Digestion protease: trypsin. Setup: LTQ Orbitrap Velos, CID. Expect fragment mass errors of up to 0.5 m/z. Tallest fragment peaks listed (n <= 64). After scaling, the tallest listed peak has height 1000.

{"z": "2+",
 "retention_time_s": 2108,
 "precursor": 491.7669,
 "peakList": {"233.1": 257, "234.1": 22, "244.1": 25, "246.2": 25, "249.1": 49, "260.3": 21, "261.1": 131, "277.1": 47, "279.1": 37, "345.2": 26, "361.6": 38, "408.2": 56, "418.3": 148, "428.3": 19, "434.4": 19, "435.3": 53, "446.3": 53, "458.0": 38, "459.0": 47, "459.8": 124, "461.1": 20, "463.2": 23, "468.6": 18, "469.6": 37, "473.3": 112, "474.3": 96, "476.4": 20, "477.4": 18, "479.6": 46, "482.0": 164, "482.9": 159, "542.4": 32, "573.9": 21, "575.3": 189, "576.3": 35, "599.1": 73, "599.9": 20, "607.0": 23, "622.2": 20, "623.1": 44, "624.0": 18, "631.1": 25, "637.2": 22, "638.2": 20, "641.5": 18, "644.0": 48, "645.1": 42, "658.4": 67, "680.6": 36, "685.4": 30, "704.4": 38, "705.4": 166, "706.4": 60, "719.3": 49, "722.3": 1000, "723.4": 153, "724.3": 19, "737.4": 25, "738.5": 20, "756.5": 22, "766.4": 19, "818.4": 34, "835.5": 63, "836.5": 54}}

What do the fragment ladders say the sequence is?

The precursor has m/z 491.7669 and charge 2+, which gives a neutral mass of 981.519 Da.

y ions read from the C-terminal end; the starting point is water plus a proton (19.018):
y2 246.2: +227.2 = a gap, perhaps A + R, or K/Q + V, or L/I + N
y3 345.2: +99.0 = V
y4 446.3: +101.1 = T
y5 575.3: +129.0 = E
y6 722.3: +147.0 = a mass that would fit F, or M(+15.99)
y7 835.5: +113.2 = L/I
Last y ion to whole peptide (MH+): 147.0 = F

Here is the b series, read from the N-terminus and starting from a proton (1.007):
b2 261.1: +260.1 = a gap, perhaps E + M, or F + L/I, or L/I + M(+15.99), or P + Y
b3 408.2: +147.1 = a mass that would fit F, or M(+15.99)
b 737.4: +329.2 = an open gap
From the end of the b ladder to the whole peptide (MH+, less water): 227.1 = a gap, perhaps A + R, or K/Q + V, or L/I + N

Result: FL<gap 147.1>ETV<gap 227.2>, incomplete where a mass is shown. Read L as L or I.

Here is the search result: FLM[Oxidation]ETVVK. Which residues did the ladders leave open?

147.1 Da is M[Oxidation], whose residues add up to 147.035.
227.2 Da is VK, whose residues add up to 227.163.
Peptide mass: 981.521 Da (calculated).

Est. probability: 99%
Ion assignments: [(246.2, "y2 +VK"), (345.2, "y3 +V"), (446.3, "y4 +T"), (575.3, "y5 +E"), (722.3, "y6 +M[Oxidation]"), (835.5, "y7 +L"), (418.3, "y7(2+)"), (261.1, "b2 +FL"), (408.2, "b3 +M[Oxidation]"), (737.4, "b6 +ETV"), (428.3, "y4-H2O"), (704.4, "y6-H2O"), (705.4, "y6-NH3"), (719.3, "b6-H2O"), (233.1, "a2"), (576.3, "y5 13C"), (706.4, "y6-NH3 13C"), (723.4, "y6 13C")]